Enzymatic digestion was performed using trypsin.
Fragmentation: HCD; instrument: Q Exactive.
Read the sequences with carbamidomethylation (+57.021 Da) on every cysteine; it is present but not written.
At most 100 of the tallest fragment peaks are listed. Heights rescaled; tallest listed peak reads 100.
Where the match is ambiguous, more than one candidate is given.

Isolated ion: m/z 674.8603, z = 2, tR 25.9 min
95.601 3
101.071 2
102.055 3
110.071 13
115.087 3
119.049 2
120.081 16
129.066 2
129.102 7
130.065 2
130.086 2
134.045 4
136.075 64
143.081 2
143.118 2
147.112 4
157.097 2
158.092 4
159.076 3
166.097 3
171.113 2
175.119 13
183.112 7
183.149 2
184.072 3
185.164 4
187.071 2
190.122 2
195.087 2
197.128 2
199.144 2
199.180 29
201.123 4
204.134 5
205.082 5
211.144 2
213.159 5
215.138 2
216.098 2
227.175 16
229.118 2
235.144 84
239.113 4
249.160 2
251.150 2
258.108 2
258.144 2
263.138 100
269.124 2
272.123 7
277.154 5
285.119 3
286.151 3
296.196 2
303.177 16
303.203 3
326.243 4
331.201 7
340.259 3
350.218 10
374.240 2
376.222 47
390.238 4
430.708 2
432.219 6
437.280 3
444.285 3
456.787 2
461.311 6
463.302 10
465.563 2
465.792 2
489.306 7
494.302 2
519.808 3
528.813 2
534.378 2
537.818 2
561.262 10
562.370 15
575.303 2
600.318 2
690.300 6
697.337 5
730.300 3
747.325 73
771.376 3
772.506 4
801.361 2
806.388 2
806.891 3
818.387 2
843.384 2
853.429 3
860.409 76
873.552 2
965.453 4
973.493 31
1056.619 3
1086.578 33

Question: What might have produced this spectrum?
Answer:
#1 YVLILGEEEQR: 99%

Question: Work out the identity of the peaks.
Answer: 101.071 imm(Q), 102.055 imm(E), 136.075 imm(Y), 143.118 LG-CO internal, 158.092 y1-NH3, 159.076 GE-CO internal, 171.113 LG internal, 175.119 y1, 185.164 VL-CO internal, 187.071 GE internal, 199.180 LI-CO internal, 213.159 VL internal, 227.175 LI internal, 235.144 a2, 258.108 EQ internal, 263.138 b2, 286.151 y2-NH3, 303.177 y2, 326.243 VLI internal, 340.259 LIL internal, 376.222 b3, 430.708 y7²⁺, 432.219 y3, 461.311 a4, 489.306 b4, 561.262 y4, 690.300 y5, 730.300 y6-NH3, 747.325 y6, 843.384 y7-NH3, 860.409 y7, 973.493 y8, 1086.578 y9